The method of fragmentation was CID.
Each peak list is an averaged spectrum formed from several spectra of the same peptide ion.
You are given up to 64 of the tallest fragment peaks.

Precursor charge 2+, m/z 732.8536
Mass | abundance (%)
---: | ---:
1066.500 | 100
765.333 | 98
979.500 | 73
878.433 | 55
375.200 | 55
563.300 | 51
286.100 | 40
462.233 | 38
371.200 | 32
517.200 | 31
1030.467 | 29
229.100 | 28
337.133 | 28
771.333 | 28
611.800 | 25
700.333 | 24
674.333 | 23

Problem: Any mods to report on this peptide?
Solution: No.

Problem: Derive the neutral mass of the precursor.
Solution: 1463.693 Da, which is the difference m/z − 1.00728 multiplied by 2.

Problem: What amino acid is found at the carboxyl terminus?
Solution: K = lysine.

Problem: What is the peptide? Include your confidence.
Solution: GNNLSTISDTSPMK (prob. 99%)

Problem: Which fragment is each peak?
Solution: 229.10 = internal PM | 375.20 = y(3) | 462.23 = y(4) | 563.30 = y(5) | 700.33 = b(7) | 765.33 = y(7) | 878.43 = y(8) | 979.50 = y(9) | 1066.50 = y(10)